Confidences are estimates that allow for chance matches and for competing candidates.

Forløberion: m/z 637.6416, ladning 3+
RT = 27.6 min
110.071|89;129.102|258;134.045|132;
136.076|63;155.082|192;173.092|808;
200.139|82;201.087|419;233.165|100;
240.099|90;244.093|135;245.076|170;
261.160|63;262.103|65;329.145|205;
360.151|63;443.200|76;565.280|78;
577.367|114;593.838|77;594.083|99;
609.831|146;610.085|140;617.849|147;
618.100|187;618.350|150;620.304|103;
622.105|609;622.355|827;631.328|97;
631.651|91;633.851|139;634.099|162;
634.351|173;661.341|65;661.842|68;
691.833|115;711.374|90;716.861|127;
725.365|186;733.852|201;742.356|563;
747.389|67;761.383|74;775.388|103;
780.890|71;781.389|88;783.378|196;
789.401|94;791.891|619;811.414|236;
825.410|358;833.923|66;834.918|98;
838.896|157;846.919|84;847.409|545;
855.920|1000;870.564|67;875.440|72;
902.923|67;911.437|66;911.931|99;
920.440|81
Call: AEQVTYQRNRFGAQQD
Confidence: 0.99
Modifications: none
Chemical formula: C80H123N27O28
Monoisotopic mass: 1909.9031 Da
Precursor error: -0.1 ppm
Matched intensity: 49%
Bonds covered: 8 of 15
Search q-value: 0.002
Source protein: DNA replication licensing factor MCM2 (MCM2, P49736)
Residues: 841-856
Observed mass: 1909.903 Da
Order not fixed by the main ion series: Y6-A13
Peak labels: 134.045 is y1 | 136.076 is Y immonium | 173.092 is a2 | 201.087 is b2 | 244.093 is y2-H2O | 245.076 is y2-NH3 | 262.103 is y2 | 329.145 is b3 | 691.833 is y11++ | 716.861 is b12-H2O++ | 742.356 is y12++ | 761.383 is b13++ | 783.378 is y13-NH3++ | 791.891 is y13++ | 825.410 is b14++ | 846.919 is y14-H2O++ | 847.409 is y14-NH3++ | 855.920 is y14++ | 911.437 is y15-H2O++ | 911.931 is y15-NH3++ | 920.440 is y15++

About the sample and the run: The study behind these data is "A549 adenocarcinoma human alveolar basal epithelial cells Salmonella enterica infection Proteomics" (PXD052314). The study's record names Escherichia coli and Homo sapiens. A549 cells infected with Salmonella enterica; MAPP proteasome-peptide isolation, proteasome pull-down and whole-cell extract; trypsin digestion for shotgun; label-free LC-MS/MS on Orbitrap Exploris 480. Conditions of this sample: strain: A549; material: cells. The peptides were analyzed without enzymatic digestion. Fragmentation by HCD; spectra measured on Orbitrap Exploris 480.